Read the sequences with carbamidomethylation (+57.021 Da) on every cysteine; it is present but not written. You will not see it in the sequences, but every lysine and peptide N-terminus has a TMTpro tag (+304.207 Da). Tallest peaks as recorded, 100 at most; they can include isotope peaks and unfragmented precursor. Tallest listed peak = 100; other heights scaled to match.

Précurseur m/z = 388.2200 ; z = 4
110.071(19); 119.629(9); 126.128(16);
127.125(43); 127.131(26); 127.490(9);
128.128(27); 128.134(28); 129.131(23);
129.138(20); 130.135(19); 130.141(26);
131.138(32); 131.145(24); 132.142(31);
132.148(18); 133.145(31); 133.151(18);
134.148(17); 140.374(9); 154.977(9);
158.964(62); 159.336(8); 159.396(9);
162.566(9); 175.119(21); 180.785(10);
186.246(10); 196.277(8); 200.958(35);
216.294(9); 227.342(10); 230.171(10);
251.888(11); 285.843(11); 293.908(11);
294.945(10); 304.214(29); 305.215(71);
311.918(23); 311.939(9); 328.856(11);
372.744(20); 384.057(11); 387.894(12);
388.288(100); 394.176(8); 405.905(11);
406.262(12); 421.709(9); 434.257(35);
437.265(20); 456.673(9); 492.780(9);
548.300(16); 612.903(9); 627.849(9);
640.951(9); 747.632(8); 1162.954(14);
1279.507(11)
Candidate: ENEEHKR
Est. probability: 99%
Mods: only the fixed ones
Formula: C53[13C]14H110N16[15N]4O21
Precursor mass error: +0.2 ppm
Share of listed intensity explained: 56%
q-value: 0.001
Order taken from the database: none
Peak labels:
110.071  H immonium
126.128  reporter
127.125  reporter
127.131  reporter
128.128  reporter
128.134  reporter
129.131  reporter
129.138  reporter
130.135  reporter
130.141  reporter
131.138  reporter
131.145  reporter
132.142  reporter
132.148  reporter
133.145  reporter
133.151  reporter
134.148  reporter
175.119  y1
304.214  y2^2
305.215  tag ion
372.744  y3^2
406.262  a1
434.257  b1
437.265  y4^2
492.780  y5-18^2
548.300  b2

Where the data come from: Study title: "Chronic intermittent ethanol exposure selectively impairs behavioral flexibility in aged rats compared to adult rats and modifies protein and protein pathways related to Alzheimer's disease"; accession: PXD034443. The sample was obtained from Rattus norvegicus. Recorded for this sample: material: hippocampus; time: young adult (8 weeks old at start); tmt mix: ethanol gavage and water gavage rats; fraction: 14. Cleavage enzyme: trypsin. Instrument of acquisition: Q Exactive HF.